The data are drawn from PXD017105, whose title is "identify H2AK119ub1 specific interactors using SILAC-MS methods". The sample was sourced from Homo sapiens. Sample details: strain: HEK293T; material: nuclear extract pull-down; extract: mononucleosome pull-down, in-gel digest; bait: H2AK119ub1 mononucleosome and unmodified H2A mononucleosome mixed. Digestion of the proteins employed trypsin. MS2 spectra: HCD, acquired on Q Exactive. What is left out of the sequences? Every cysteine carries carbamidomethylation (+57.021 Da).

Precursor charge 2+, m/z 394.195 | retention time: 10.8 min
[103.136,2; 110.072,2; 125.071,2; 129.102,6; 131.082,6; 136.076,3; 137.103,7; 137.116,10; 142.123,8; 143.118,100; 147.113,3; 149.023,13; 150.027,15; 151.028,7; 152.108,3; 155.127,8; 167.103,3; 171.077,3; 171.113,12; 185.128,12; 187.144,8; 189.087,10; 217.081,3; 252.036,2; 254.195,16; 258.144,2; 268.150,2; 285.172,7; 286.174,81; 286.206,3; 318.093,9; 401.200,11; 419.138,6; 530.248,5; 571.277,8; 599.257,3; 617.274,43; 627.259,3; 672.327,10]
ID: GLSEDTR[Label:13C(6)15N(4)] (secure)
PTMs: a heavy SILAC label on R7
Bonds covered: 5 of 6
Protein match: PHD finger protein 6 (PHF6, Q8IWS0)
Precursor neutral mass: 786.375 Da
Annotation:
[103.136,2 ?; 110.072,2 ?; 125.071,2 ?; 129.102,6 ?; 131.082,6 ?; 136.076,3 ?; 137.103,7 ?; 137.116,10 ?; 142.123,8 ?; 143.118,100 a2; 147.113,3 ?; 149.023,13 ?; 150.027,15 ?; 151.028,7 ?; 152.108,3 ?; 155.127,8 ?; 167.103,3 ?; 171.077,3 ?; 171.113,12 b2; 185.128,12 y1; 187.144,8 ?; 189.087,10 internal SE-CO; 217.081,3 internal SE; 252.036,2 ?; 254.195,16 ?; 258.144,2 b3; 268.150,2 ?; 285.172,7 ?; 286.174,81 y2; 286.206,3 ?; 318.093,9 ?; 401.200,11 y3; 419.138,6 ?; 530.248,5 y4; 571.277,8 ?; 599.257,3 y5-H2O; 617.274,43 y5; 627.259,3 ?; 672.327,10 ?]